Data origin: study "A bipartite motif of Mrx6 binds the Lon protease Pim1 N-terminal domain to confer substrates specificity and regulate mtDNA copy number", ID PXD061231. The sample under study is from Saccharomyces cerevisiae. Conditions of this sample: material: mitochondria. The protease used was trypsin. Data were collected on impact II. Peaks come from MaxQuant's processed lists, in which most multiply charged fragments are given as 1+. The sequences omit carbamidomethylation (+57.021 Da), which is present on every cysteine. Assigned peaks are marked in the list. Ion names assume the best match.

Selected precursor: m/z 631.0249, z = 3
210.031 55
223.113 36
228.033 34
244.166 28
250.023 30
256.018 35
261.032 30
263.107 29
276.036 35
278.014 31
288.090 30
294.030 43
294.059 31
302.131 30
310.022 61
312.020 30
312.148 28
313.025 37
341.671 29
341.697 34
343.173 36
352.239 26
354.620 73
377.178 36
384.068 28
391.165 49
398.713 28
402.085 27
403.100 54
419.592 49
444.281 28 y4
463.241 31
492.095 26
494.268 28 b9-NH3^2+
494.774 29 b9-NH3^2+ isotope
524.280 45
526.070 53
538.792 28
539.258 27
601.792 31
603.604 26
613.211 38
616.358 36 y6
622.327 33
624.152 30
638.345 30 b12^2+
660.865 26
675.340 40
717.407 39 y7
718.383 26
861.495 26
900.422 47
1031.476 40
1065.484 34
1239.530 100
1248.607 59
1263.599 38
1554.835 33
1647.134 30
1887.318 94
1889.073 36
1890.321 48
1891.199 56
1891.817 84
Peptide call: YTQLKPTATAVTTAPISK
Reliability: 0.60